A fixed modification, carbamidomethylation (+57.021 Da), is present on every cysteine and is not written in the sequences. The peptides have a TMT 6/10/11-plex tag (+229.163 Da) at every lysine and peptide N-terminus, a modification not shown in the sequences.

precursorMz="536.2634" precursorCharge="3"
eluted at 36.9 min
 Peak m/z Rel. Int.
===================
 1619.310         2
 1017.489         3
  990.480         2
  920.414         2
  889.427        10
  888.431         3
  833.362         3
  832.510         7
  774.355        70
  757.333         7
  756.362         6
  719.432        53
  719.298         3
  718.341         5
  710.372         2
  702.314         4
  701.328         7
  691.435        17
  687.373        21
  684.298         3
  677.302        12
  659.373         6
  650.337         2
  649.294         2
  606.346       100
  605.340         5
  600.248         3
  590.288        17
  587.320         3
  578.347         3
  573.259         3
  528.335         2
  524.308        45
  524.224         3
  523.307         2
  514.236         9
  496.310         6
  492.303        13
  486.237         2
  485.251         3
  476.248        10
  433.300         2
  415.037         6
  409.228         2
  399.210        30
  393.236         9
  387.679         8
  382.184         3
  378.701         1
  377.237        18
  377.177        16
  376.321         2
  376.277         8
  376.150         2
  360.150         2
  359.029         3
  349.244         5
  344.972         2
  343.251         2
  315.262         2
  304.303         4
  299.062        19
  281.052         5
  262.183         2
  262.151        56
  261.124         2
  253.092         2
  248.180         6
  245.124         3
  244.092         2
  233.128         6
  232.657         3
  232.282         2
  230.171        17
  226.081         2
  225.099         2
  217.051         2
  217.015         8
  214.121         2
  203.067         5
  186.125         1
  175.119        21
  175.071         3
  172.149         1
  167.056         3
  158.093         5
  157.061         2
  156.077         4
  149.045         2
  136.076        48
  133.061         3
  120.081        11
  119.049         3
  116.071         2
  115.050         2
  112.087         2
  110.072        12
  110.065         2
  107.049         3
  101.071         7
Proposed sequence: FFYSDQNVDSR (99%)
Formula: C69[13C]4H104N17[15N]O23 | Calculated mass: 1605.7626 Da | Precursor mass error: +3.6 ppm | Bond coverage: 10 of 10 | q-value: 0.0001 | Order not fixed by the main ion series: none
Labelled peaks:
262.151: y2
136.076: Imm-Y
524.308: b2
175.119: y1
687.373: b3
377.237: b1
590.288: y5
230.171: whole tag
377.177: y3
120.081: Imm-F
889.427: b5
476.248: y4
701.328: y6-17
101.071: Imm-Q
496.310: a2
659.373: a3
718.341: y6
349.244: a1
158.093: y1-17
833.362: y7
573.259: y5-17
1017.489: b6
245.124: y2-17
360.150: y3-17
920.414: y8
112.087: Imm-R-17
Likely interfering peptide: YVNLLPYDHSR (3+, m/z 535.96): y3 399.210, b2 492.303, y4 514.236, b3 606.346, y5 677.302, b4 719.432, y6 774.355, b5 832.510

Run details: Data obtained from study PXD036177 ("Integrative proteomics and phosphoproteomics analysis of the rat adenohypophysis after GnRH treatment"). Origin (species): Rattus norvegicus. Proteolytic enzyme: trypsin. MS/MS on Q Exactive HF, fragmentation by HCD.